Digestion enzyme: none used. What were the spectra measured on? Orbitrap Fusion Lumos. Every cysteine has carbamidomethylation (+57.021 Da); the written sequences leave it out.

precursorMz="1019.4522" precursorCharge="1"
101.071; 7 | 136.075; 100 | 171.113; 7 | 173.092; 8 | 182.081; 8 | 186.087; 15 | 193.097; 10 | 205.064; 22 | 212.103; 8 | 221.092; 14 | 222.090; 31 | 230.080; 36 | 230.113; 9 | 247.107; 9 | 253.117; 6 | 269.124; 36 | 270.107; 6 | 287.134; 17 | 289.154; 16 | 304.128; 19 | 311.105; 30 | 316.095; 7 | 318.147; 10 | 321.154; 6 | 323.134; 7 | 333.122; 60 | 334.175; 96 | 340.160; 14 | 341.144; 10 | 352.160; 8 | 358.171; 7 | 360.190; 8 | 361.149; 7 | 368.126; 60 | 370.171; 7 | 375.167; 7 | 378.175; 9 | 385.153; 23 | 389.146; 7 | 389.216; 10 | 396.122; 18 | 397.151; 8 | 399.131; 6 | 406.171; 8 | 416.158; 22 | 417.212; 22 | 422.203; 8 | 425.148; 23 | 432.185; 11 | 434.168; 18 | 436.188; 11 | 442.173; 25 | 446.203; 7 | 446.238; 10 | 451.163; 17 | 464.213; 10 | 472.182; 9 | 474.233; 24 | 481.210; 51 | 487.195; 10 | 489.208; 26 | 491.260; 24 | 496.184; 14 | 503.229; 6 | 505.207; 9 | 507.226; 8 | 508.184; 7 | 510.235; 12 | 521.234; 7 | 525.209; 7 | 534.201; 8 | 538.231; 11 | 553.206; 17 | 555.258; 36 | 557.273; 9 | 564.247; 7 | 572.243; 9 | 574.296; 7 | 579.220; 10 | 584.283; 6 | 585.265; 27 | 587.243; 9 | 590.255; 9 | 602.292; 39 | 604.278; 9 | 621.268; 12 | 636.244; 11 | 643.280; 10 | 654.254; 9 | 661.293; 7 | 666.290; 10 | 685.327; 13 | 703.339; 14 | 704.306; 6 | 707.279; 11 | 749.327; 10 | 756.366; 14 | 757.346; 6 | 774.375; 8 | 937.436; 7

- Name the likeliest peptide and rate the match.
  IGYM[Oxidation]GQTAY (99%)

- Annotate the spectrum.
  101.071 = imm(Q), 136.075 = imm(Y), 171.113 = b(2), 182.081 = y(1), 253.117 = y(2), 269.124 = internal-GQT-H2O, 287.134 = internal-GQT, 333.122 = internal-M[Oxidation]GQ, 334.175 = b(3), 358.171 = internal-GQTA, 368.126 = internal-GYM[Oxidation], 417.212 = b(4)-CH4SO, 425.148 = internal-GYM[Oxidation]G, 434.168 = internal-M[Oxidation]GQT, 464.213 = y(4)-H2O, 474.233 = b(5)-CH4SO, 481.210 = b(4), 496.184 = internal-YM[Oxidation]GQ, 510.235 = a(5), 521.234 = y(5)-H2O, 538.231 = b(5), 602.292 = b(6)-CH4SO, 666.290 = b(6), 703.339 = b(7)-CH4SO, 749.327 = b(7)-H2O, 774.375 = b(8)-CH4SO

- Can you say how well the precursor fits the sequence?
  The calculated m/z equals 1019.4503; accordingly, the error equals +1.9 ppm.

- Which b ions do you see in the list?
  b2, b3, b4, b5 and b6.